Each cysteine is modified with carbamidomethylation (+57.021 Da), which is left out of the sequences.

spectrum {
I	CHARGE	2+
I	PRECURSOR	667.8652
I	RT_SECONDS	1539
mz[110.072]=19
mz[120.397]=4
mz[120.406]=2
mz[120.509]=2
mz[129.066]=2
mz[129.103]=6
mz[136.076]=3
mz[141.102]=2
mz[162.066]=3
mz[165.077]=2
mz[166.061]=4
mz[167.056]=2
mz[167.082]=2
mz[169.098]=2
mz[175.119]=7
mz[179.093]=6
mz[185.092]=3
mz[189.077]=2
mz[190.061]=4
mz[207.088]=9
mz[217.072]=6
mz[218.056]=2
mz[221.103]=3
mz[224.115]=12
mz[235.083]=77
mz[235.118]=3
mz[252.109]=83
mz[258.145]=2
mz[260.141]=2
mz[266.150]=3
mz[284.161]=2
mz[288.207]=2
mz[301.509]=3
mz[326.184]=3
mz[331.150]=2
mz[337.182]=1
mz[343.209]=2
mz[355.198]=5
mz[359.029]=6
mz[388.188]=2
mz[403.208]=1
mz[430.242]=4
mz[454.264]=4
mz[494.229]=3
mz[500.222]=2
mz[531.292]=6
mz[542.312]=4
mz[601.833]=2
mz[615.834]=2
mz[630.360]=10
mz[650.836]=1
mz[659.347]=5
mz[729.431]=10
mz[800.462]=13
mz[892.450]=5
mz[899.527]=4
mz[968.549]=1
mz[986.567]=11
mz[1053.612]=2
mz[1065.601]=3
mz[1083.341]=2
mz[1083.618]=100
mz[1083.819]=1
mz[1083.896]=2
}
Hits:
* NHPSVAVVTSPAR	99%
PTMs: none | Elemental formula: C57H95N19O18 | Monoisotopic mass: 1333.7102 Da | Intensity explained: 80% | Cleavages seen: 10 of 12 | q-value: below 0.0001 | Organism: Streptomyces peucetius | Measured neutral mass: 1333.716 Da
Matched peaks: y1 175.119, y3 343.209, y4 430.242, y5 531.292, y6 630.360, y7 729.431, y8 800.462, y9 899.527, y10 986.567, y11 1083.618, y11++ 542.312, b2 252.109, y3-NH3 326.184, y10-H2O 968.549, y11-H2O 1065.601, y12-H2O++ 601.833, b2-NH3 235.083, b3-H2O 331.150, a2 224.115, precursor-NH3++ 659.347, internal PA-CO 141.102, internal PS-H2O 167.082, internal PA 169.098, internal PS 185.092, internal HP 235.118, internal SVA 258.145, internal PSV-H2O 266.150, internal PSV 284.161, internal PSVA 355.198, internal PSVAV 454.264, immonium H 110.072

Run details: The specimen is from Streptomyces peucetius subsp. caesius. Proteolysis: trypsin. Instrument used: Q Exactive HF. Fragmentation used: HCD.